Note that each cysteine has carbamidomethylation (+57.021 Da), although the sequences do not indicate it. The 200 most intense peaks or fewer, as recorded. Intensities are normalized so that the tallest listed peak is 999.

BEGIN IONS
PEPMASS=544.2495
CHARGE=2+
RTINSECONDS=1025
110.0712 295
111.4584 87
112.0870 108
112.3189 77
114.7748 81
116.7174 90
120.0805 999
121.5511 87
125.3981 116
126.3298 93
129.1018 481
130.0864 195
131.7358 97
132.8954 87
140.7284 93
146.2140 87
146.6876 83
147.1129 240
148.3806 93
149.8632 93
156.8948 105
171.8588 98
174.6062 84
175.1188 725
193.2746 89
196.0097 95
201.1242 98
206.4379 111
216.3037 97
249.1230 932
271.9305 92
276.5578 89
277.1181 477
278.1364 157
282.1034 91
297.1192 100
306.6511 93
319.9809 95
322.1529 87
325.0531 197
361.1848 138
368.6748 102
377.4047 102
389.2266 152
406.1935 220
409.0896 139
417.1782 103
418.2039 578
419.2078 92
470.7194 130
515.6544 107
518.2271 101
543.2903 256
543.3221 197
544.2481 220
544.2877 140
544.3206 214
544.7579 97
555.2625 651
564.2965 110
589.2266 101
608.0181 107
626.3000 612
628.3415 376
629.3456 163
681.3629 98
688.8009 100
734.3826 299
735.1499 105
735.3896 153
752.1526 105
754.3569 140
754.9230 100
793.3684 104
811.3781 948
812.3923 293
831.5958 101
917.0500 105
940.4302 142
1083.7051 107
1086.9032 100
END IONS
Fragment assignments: immonium H = 110.0712, immonium R-NH3 = 112.0870, immonium F = 120.0805, y1 = 175.1188, a2 = 249.1230, b2 = 277.1181, y5++ = 278.1364, y3 = 361.1848, y7-H2O++ = 368.6748, y8++ = 406.1935, y4 = 418.2039, y4 13C = 419.2078, y9++ = 470.7194, precursor++ = 544.2481, y5 = 555.2625, y6 = 626.3000, y7 = 754.3569, y8-H2O = 793.3684, y8 = 811.3781, y9 = 940.4302
Rank 1: FEGQAHGADR
Confidence: 0.99
Calculated mass: 1086.4843 Da
Matched intensity: 49%
Precursor neutral mass: 1086.484 Da

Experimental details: The sample was obtained from Homo sapiens. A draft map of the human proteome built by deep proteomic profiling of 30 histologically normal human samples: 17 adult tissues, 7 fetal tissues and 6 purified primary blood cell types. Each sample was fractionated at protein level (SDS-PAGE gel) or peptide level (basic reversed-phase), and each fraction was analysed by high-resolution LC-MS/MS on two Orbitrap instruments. These are HCD spectra.